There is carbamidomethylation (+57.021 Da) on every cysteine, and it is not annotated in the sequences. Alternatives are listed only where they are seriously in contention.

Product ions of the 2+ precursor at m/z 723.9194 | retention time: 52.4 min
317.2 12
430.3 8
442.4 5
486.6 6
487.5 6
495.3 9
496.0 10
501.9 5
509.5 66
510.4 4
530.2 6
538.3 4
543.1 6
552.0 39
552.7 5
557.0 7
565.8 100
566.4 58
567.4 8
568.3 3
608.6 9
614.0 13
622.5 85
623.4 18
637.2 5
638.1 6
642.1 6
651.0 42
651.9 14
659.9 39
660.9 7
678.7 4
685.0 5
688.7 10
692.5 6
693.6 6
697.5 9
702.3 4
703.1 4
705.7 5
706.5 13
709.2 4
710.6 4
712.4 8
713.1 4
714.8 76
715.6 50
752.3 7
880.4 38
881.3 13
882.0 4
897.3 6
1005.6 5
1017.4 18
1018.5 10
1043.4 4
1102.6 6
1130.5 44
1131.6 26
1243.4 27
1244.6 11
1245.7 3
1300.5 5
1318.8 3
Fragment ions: 317.2 [y3]; 430.3 [y4]; 509.5 [b8^2]; 565.8 [b9^2]; 622.5 [b10^2]; 651.0 [b11^2]; 688.7 [y11^2]; 714.8 [prec-H2O^2]; 752.3 [b6]; 880.4 [b7]; 881.3 [b7 iso1]; 1005.6 [y8]; 1017.4 [b8]; 1018.5 [b8 iso1]; 1102.6 [a9]; 1130.5 [b9]; 1131.6 [b9 iso1]
Suggested sequence: ATLRYFQHLLGK, probability 0.99
Mods: none
Molecular formula: C68H107N19O16
Intensity explained: 54%
Bonds covered: 8 of 11
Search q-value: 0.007
From protein: Hypoxia up-regulated protein 1 (HYOU1, Q9Y4L1)
Residues: 95-106
Species: Homo sapiens

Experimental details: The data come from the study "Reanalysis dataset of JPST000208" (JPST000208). This one is from Homo sapiens. Peptides were generated by digestion with trypsin. Instrument: LTQ Orbitrap Velos. Expect fragment mass errors of up to 0.5 m/z.